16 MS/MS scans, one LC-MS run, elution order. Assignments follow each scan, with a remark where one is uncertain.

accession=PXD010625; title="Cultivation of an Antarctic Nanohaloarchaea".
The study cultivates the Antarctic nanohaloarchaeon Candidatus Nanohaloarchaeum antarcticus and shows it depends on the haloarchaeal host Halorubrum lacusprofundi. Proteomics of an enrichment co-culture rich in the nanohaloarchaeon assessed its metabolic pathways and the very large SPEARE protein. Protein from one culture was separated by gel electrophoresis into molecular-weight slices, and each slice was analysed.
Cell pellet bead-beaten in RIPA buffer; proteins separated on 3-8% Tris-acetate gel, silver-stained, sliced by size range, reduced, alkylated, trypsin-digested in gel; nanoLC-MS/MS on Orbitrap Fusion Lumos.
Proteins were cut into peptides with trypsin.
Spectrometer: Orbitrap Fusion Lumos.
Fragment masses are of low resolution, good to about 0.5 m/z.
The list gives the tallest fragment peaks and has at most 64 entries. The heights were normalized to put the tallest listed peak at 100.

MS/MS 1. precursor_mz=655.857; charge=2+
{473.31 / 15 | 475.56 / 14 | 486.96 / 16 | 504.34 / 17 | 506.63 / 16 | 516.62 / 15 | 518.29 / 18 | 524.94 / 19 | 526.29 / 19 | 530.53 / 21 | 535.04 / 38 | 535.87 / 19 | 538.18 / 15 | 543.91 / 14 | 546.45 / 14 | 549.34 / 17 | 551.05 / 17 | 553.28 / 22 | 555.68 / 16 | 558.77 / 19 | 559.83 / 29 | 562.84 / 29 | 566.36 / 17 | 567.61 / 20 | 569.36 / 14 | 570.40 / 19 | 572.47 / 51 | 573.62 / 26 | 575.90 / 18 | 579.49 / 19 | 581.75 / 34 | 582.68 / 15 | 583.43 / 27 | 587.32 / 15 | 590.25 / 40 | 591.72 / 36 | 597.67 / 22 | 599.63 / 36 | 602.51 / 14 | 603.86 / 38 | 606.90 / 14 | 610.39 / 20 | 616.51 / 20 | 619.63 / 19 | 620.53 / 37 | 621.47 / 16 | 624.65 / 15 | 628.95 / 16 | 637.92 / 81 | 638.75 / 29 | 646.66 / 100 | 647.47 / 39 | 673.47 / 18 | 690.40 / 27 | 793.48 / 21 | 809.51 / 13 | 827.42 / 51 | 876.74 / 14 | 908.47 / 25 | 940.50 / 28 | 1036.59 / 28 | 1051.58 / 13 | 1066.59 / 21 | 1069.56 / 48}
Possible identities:
- IKELHGDDKQK: very high, 99%
Elemental formula: C56H95N17O19; Measured neutral mass: 1309.699 Da; Residues whose order the peaks leave open: G6-D7, Q10-K11
Fragment assignments:
  518.29 y4
  690.40 y6
  827.42 y7
  940.50 y8
  1069.56 y9
  599.63 y10^2
  793.48 b7
  908.47 b8
  1036.59 b9
  1051.58 y9-H2O
  646.66 p-H2O^2

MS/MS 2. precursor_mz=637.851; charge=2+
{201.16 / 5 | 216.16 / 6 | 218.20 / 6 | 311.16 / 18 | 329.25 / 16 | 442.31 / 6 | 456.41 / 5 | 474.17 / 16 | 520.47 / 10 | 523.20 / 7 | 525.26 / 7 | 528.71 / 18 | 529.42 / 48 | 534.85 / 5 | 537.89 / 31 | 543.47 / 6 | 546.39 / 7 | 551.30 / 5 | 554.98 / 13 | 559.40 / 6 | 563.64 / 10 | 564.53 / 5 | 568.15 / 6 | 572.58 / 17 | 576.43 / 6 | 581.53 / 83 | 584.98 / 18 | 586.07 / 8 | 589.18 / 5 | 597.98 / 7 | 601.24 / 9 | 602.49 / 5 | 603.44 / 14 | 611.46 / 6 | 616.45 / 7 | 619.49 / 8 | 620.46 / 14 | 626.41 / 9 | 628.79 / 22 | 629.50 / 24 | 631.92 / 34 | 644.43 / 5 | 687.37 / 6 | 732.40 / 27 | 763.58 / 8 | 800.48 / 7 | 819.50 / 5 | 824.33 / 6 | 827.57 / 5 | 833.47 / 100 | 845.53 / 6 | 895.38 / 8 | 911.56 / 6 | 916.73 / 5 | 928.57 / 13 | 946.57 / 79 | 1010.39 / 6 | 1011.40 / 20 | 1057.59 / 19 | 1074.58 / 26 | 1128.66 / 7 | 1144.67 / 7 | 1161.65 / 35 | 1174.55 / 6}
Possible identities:
- EQALSSAKLEAK: high, 85%
Elemental formula: C54H95N15O20; Measured neutral mass: 1273.687 Da; Residues whose order the peaks leave open: E1-A3, K8-L9, A11-K12
Fragment assignments:
  218.20 y2
  833.47 y8
  946.57 y9
  474.17 y9^2
  616.45 b6
  687.37 b7
  928.57 b9
  1057.59 b10
  201.16 y2-NH3
  311.16 b3-H2O
  911.56 b9-NH3
  329.25 b3 or y3-H2O
  529.42 b5 or b10^2
  628.79 p-H2O^2

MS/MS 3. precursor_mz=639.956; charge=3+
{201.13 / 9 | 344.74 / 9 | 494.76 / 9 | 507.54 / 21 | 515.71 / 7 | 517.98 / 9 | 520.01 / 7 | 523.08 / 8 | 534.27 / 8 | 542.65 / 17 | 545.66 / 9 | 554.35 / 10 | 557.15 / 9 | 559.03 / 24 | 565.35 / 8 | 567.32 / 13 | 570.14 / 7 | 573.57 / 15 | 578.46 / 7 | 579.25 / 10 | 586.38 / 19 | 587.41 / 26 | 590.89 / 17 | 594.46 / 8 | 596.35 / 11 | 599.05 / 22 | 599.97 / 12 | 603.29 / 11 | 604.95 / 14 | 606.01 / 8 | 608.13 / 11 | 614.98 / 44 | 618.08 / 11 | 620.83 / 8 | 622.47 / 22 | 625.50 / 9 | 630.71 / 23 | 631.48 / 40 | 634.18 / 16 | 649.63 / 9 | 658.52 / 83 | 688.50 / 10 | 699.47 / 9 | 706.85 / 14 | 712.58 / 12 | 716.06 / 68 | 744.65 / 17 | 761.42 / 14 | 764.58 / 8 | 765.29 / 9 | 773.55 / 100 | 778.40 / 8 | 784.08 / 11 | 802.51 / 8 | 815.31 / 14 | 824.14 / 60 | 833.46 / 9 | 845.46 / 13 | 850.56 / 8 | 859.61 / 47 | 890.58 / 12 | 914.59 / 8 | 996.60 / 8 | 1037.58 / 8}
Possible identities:
- EAATDDSGSAPIDNEGRGR: very high, 99%
Elemental formula: C74H120N26O34; Measured neutral mass: 1916.846 Da; Residues whose order the peaks leave open: E1-A2, P11-D13, N14-R19
Fragment assignments:
  688.50 y6
  344.74 y6^2
  507.54 y9^2
  542.65 y10^2
  586.38 y11^2
  614.98 y12^2
  658.52 y13^2
  716.06 y14^2
  773.55 y15^2
  824.14 y16^2
  859.61 y17^2
  573.57 y17^3
  201.13 b2
  603.29 b6
  996.60 y9-NH3
  764.58 y15-H2O^2
  634.18 p-H2O^3

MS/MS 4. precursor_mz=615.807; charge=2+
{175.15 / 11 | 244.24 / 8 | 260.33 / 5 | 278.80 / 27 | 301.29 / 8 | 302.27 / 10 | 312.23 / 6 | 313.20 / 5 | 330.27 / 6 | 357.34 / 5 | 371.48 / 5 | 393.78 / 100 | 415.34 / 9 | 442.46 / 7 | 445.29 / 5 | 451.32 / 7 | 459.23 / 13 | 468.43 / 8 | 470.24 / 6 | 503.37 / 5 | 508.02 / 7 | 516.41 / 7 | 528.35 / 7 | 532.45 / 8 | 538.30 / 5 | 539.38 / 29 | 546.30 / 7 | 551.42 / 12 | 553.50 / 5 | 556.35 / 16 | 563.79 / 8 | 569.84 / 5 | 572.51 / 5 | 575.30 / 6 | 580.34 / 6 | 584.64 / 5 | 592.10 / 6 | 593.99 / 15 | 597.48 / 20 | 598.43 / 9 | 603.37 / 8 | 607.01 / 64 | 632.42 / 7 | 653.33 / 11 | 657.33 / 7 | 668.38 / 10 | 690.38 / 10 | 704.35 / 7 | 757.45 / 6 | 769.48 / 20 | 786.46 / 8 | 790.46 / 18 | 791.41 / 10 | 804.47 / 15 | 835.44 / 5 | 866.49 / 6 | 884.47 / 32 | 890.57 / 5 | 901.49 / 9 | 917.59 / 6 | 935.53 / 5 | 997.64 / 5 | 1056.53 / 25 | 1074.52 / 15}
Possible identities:
- [Acetyl]-SSLDTEPQRR: very high, 99%
Elemental formula: C49H83N17O20; Measured neutral mass: 1229.599 Da; Residues whose order the peaks leave open: S2-L3, Q8-R9
Fragment assignments:
  175.15 y1
  459.23 y3
  556.35 y4
  786.46 y6
  393.78 y6^2
  901.49 y7
  451.32 y7^2
  551.42 y9^2
  330.27 b3
  445.29 b4
  546.30 b5
  1056.53 b9
  538.30 y4-H2O
  539.38 y4-NH3
  668.38 y5-NH3
  769.48 y6-NH3
  884.47 y7-NH3
  312.23 b3-H2O
  528.35 b5-H2O
  657.33 b6-H2O
  302.27 a3
  607.01 p-H2O^2

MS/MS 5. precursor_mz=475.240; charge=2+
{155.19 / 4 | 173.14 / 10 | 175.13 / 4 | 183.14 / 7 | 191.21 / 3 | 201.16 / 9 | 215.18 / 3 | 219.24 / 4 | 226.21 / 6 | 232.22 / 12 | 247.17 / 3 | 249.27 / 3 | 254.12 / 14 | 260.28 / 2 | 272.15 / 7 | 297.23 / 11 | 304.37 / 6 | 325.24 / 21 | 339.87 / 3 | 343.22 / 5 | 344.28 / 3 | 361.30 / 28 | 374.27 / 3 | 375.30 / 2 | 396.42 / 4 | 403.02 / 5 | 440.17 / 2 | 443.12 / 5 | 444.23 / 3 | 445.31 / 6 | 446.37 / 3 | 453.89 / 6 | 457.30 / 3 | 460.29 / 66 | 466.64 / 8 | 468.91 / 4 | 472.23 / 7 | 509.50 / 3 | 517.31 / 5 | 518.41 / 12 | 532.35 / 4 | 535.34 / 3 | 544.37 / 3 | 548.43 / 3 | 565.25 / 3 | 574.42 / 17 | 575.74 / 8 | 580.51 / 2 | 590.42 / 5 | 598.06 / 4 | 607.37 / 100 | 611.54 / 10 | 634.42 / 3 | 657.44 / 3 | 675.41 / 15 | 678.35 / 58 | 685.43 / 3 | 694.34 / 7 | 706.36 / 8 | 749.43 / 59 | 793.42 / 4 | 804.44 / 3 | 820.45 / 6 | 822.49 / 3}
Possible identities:
- EAAAFVEGR: very high, 99%
Elemental formula: C41H64N12O14; Measured neutral mass: 948.465 Da; Residues whose order the peaks leave open: none
Fragment assignments:
  175.13 y1
  232.22 y2
  361.30 y3
  460.29 y4
  607.37 y5
  678.35 y6
  749.43 y7
  820.45 y8
  201.16 b2
  272.15 b3
  215.18 y2-NH3
  183.14 b2-H2O
  254.12 b3-H2O
  325.24 b4-H2O
  472.23 b5-H2O
  173.14 a2

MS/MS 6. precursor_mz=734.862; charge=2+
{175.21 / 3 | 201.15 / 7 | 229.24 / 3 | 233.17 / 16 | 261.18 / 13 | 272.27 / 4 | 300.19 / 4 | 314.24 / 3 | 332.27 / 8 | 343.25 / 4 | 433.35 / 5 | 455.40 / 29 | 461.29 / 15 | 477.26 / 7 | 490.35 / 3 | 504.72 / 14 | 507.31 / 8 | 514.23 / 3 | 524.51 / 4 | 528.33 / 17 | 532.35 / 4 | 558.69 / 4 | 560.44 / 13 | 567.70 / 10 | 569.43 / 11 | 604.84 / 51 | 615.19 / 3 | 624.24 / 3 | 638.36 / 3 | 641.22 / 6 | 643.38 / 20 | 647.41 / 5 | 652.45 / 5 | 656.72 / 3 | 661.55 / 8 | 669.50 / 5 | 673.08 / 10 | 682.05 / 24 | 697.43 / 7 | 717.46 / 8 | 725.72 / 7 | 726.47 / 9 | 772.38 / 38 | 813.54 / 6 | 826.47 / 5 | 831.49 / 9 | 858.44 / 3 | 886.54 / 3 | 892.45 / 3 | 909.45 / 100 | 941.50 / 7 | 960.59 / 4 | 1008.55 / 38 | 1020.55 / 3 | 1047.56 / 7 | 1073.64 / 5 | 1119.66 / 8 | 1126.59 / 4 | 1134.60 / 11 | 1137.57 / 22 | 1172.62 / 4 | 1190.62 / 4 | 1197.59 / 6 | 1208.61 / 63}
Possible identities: not identified
Measured neutral mass: 1467.709 Da

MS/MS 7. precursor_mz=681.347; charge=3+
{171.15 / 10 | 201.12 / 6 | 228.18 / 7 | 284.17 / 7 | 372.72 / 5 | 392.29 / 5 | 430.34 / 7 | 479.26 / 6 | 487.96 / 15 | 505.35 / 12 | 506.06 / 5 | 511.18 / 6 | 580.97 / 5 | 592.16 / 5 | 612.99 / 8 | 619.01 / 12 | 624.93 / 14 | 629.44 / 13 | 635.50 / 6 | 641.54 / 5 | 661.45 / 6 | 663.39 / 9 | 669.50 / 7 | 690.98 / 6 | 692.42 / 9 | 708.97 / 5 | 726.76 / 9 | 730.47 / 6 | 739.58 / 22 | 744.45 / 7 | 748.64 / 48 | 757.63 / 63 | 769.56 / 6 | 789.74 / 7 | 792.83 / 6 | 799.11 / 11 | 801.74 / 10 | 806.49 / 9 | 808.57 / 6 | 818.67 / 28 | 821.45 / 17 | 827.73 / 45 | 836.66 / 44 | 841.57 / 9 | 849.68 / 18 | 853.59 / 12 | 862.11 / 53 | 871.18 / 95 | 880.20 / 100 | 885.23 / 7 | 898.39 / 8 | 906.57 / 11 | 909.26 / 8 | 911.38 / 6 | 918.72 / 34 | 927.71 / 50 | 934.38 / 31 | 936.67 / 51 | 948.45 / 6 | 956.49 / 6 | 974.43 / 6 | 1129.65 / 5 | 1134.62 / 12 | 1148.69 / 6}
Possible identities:
- GILSGTPEVVDDDRERQR: high, 95%
Elemental formula: C83H140N28O32; Measured neutral mass: 2041.019 Da; Residues whose order the peaks leave open: G1-I2, G5-T6, E8-D11, R14-Q17
Fragment assignments:
  744.45 y5
  372.72 y5^2
  974.43 y7
  487.96 y7^2
  708.97 y11^2
  757.63 y12^2
  505.35 y12^3
  836.66 y14^2
  880.20 y15^2
  936.67 y16^2
  624.93 y16^3
  171.15 b2
  284.17 b3
  934.38 b17^2
  841.57 y6-H2O
  956.49 y7-H2O
  799.11 y13-H2O^2

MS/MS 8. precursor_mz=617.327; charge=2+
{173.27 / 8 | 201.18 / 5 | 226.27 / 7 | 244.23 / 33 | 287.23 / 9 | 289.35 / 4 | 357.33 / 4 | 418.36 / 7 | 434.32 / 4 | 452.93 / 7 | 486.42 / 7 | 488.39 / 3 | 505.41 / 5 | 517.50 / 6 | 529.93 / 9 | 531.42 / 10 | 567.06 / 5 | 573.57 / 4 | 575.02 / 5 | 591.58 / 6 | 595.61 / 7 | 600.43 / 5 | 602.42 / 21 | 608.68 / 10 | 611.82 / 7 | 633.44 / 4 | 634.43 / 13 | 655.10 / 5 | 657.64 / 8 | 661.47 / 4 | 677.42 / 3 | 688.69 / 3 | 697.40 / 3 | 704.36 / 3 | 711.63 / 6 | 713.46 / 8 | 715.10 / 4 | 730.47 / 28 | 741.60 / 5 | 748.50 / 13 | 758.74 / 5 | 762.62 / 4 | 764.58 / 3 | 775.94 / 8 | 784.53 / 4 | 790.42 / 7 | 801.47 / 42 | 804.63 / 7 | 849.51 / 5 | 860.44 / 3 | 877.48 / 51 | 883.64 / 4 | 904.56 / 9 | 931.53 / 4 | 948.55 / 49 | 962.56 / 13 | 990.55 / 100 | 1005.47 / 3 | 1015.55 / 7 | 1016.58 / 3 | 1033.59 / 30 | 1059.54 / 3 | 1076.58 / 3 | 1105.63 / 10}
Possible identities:
- TVEFRDELPK: very high, 98%
Elemental formula: C55H88N14O18; Measured neutral mass: 1232.639 Da; Residues whose order the peaks leave open: T1-V2, F4-R5, P9-K10
Fragment assignments:
  244.23 y2
  357.33 y3
  486.42 y4
  904.56 y7
  452.93 y7^2
  1033.59 y8
  201.18 b2
  633.44 b5
  748.50 b6
  877.48 b7
  990.55 b8
  226.27 y2-H2O
  1015.55 y8-H2O
  730.47 b6-H2O
  860.44 b7-NH3
  173.27 a2
  849.51 a7
  962.56 a8
  608.68 p-H2O^2

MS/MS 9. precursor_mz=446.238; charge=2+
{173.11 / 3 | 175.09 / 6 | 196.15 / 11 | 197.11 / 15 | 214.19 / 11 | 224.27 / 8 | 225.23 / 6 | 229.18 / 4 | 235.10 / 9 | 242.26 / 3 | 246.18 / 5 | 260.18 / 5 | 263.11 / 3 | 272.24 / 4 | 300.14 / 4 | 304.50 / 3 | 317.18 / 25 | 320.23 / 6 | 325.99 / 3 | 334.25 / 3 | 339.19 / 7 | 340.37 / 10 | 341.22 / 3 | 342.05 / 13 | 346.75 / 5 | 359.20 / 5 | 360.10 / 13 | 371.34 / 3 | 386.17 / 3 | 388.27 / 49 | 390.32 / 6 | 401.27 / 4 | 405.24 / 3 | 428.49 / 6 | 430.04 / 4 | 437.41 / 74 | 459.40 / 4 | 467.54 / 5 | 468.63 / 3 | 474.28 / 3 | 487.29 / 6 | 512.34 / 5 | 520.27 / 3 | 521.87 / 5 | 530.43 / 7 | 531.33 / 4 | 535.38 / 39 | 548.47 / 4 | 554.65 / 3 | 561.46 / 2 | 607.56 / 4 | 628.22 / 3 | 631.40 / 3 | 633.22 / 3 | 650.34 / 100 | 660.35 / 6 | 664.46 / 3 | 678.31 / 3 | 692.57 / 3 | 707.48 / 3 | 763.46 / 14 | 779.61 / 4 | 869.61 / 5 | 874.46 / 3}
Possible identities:
- QLDFAAAR: very high, 99%
Elemental formula: C39H62N12O12; Measured neutral mass: 890.461 Da; Residues whose order the peaks leave open: none
Fragment assignments:
  175.09 y1
  246.18 y2
  317.18 y3
  388.27 y4
  535.38 y5
  650.34 y6
  763.46 y7
  242.26 b2
  229.18 y2-NH3
  300.14 y3-NH3
  224.27 b2-H2O
  339.19 b3-H2O
  487.29 b4-NH3
  214.19 a2
  437.41 p-H2O^2

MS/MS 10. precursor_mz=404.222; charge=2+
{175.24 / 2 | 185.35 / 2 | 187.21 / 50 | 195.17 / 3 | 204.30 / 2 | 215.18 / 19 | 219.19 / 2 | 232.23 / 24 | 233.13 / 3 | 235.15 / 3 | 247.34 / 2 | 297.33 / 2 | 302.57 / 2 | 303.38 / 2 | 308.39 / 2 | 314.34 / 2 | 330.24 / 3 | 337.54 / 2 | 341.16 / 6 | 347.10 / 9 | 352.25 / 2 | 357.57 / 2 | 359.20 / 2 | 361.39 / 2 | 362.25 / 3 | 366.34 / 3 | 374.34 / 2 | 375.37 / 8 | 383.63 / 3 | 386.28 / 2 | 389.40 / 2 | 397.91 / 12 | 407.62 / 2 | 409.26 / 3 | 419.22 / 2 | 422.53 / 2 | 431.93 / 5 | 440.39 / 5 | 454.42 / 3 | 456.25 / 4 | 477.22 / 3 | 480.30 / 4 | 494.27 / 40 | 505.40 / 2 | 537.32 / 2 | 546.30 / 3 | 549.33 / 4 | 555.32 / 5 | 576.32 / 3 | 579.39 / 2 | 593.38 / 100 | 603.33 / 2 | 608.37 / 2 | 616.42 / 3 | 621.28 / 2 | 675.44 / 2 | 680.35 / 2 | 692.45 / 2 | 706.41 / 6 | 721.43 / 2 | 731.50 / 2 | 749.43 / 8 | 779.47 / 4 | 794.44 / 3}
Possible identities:
- TLVFDGR: high, 90%
Elemental formula: C36H58N10O11; Measured neutral mass: 806.429 Da; Residues whose order the peaks leave open: G6-R7
Fragment assignments:
  232.23 y2
  347.10 y3
  494.27 y4
  593.38 y5
  706.41 y6
  215.18 b2
  330.24 y3-NH3
  477.22 y4-NH3
  187.21 a2

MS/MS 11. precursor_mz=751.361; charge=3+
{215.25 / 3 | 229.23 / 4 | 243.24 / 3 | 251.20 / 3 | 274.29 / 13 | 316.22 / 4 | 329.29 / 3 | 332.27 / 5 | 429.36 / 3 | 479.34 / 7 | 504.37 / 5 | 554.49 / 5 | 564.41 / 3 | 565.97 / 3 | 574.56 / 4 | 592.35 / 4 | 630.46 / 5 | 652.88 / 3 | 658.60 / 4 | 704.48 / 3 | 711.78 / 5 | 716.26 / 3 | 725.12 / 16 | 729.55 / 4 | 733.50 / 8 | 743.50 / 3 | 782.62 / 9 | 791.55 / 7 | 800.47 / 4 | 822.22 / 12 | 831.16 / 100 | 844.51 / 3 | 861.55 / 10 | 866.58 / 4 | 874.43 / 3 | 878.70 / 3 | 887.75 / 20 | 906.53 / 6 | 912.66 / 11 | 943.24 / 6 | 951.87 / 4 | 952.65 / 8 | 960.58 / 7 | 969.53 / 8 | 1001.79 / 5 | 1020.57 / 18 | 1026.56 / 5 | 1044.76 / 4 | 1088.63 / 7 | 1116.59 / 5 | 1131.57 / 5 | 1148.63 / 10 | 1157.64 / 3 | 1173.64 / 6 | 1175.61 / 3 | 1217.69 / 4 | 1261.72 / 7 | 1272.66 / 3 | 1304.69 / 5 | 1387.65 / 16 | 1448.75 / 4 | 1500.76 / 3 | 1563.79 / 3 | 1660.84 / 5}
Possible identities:
- YSVDLPDGSTEQVQTKDDVR: very high, 98%
Elemental formula: C94H150N26O38; Measured neutral mass: 2251.061 Da; Residues whose order the peaks leave open: Y1-S2, V3-T10, T15-K16, V19-R20
Fragment assignments:
  274.29 y2
  504.37 y4
  733.50 y6
  861.55 y7
  960.58 y8
  1088.63 y9
  1217.69 y10
  1001.79 y18^2
  251.20 b2
  844.51 y7-NH3
  332.27 b3-H2O
  906.53 a9

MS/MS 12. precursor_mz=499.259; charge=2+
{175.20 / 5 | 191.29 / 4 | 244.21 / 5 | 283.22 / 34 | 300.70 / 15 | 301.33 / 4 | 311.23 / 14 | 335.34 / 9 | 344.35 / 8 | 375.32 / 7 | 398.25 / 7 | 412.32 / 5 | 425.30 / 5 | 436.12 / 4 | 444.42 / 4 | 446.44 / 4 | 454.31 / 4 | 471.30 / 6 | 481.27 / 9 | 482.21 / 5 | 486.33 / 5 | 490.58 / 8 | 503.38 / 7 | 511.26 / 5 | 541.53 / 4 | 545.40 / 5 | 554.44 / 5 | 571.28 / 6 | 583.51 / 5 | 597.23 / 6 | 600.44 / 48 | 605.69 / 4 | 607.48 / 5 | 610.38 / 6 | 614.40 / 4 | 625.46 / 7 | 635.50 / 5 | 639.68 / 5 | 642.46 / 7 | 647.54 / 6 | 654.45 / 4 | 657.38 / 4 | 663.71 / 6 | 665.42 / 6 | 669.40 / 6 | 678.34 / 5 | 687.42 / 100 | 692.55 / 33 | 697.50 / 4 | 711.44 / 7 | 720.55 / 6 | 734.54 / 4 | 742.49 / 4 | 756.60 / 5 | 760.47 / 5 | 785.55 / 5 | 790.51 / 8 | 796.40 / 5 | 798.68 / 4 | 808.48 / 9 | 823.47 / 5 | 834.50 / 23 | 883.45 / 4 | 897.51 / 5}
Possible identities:
- YFSPQSLR: high, 95%
Elemental formula: C46H68N12O13; Measured neutral mass: 996.503 Da; Residues whose order the peaks leave open: S6-L7
Fragment assignments:
  175.20 y1
  375.32 y3
  503.38 y4
  600.44 y5
  300.70 y5^2
  687.42 y6
  834.50 y7
  311.23 b2
  398.25 b3
  823.47 b7
  486.33 y4-NH3
  669.40 y6-H2O
  335.34 y6-H2O^2
  283.22 a2
  490.58 p-H2O^2

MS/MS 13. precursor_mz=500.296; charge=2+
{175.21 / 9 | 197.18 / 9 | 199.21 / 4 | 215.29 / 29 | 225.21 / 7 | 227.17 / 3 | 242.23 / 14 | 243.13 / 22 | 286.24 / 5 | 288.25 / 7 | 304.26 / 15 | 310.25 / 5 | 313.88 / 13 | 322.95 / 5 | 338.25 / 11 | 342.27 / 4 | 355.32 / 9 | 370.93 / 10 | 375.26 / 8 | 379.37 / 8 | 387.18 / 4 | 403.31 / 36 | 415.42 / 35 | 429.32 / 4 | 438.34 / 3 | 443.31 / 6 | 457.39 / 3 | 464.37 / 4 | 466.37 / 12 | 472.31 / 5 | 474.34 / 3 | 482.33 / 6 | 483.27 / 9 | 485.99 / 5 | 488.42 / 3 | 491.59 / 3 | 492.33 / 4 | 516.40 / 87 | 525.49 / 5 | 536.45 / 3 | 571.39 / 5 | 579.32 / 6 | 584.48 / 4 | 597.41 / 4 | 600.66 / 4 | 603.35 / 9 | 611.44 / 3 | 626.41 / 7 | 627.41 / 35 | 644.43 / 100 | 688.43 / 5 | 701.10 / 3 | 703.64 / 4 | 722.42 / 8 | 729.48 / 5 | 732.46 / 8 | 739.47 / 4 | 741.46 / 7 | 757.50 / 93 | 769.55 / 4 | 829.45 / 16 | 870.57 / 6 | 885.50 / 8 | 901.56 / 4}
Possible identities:
- ELLQLVER: very high, 98%
Elemental formula: C44H78N12O14; Measured neutral mass: 998.577 Da; Residues whose order the peaks leave open: none
Fragment assignments:
  175.21 y1
  304.26 y2
  403.31 y3
  516.40 y4
  644.43 y5
  757.50 y6
  379.37 y6^2
  870.57 y7
  243.13 b2
  597.41 b5
  286.24 y2-H2O
  626.41 y5-H2O
  627.41 y5-NH3
  313.88 y5-H2O^2
  739.47 y6-H2O
  225.21 b2-H2O
  338.25 b3-H2O
  466.37 b4-H2O
  579.32 b5-H2O
  215.29 a2

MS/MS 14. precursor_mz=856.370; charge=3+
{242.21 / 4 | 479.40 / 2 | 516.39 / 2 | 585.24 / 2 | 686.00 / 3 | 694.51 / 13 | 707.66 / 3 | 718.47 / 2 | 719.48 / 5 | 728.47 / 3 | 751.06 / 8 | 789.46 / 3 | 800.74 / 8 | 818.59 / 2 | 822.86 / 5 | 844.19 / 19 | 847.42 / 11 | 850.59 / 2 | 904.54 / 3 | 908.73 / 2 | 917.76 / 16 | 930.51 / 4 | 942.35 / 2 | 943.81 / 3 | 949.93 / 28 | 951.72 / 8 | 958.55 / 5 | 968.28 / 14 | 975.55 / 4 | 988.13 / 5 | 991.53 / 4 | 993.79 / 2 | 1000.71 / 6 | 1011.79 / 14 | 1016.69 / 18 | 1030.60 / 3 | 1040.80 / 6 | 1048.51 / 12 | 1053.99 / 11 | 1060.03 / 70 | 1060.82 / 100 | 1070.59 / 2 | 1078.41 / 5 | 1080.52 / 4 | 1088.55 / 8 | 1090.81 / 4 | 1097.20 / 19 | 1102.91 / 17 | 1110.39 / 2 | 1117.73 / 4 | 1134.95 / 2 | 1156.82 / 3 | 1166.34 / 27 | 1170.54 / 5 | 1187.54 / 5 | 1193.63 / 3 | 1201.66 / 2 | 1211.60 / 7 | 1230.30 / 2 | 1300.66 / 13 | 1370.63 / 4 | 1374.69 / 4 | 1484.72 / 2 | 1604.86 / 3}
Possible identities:
- AYC[Carbamidomethyl]EADIADALYYGSDGNTGDGIR: high, 90%
Elemental formula: C108H159N29O42S; Measured neutral mass: 2566.088 Da; Residues whose order the peaks leave open: A1-A10, G14-S15, G17-N18, T19-R24
Fragment assignments:
  789.46 y8
  904.54 y9
  1048.51 y11
  1211.60 y12
  1374.69 y13
  1080.52 b10
  1193.63 b11
  975.55 b18^2
  1030.60 y11-H2O
  1102.91 b21-H2O^2
  850.59 p-H2O^3

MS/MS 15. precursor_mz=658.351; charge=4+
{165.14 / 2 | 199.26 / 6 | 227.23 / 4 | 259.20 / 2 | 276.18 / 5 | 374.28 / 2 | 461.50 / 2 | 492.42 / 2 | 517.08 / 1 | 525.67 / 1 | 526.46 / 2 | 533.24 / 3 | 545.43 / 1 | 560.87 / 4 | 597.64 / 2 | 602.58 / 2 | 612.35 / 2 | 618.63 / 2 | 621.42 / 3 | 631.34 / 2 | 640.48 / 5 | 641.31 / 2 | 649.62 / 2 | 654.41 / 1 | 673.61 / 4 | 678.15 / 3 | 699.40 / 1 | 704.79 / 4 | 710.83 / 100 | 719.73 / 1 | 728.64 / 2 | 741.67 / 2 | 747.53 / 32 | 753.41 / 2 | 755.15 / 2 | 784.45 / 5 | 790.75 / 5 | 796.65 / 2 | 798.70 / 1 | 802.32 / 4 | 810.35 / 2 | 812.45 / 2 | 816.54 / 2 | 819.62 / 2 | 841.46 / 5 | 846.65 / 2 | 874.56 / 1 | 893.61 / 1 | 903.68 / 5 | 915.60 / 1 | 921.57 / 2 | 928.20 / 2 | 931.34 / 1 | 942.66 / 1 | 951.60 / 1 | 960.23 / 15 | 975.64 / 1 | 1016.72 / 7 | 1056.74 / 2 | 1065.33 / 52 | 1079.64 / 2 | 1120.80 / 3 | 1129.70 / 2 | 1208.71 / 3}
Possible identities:
- LLFQPIINLRGEGEEHYEAFVR: very high, 98%
Elemental formula: C121H184N32O34; Measured neutral mass: 2629.375 Da; Residues whose order the peaks leave open: F3-Q4, I7-R10, G11-H16, E18-R22
Fragment assignments:
  621.42 y5
  784.45 y6
  960.23 y16^2
  640.48 y16^3
  1016.72 y17^2
  678.15 y17^3
  1065.33 y18^2
  710.83 y18^3
  802.32 y20^3
  227.23 b2
  1208.71 b10
  199.26 a2
  747.53 y19-H2O^3 or y19-NH3^3

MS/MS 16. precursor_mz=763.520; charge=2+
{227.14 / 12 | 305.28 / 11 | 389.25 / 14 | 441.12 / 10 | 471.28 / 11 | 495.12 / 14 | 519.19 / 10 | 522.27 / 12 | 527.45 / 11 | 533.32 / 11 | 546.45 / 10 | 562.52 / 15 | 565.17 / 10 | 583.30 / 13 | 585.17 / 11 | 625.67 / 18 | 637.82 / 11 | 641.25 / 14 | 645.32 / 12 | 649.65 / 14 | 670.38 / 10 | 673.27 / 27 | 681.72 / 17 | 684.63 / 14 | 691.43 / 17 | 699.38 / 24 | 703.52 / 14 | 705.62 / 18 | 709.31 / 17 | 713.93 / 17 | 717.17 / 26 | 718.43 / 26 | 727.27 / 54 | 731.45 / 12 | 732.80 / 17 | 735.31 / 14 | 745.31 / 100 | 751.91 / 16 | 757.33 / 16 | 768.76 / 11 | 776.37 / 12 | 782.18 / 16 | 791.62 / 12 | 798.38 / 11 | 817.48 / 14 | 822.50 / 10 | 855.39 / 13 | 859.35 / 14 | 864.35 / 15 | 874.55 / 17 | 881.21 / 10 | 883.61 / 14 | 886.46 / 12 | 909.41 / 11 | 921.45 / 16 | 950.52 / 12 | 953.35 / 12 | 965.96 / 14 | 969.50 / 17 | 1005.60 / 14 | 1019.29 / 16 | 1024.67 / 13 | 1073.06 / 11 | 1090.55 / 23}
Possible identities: unassigned
Measured neutral mass: 1525.025 Da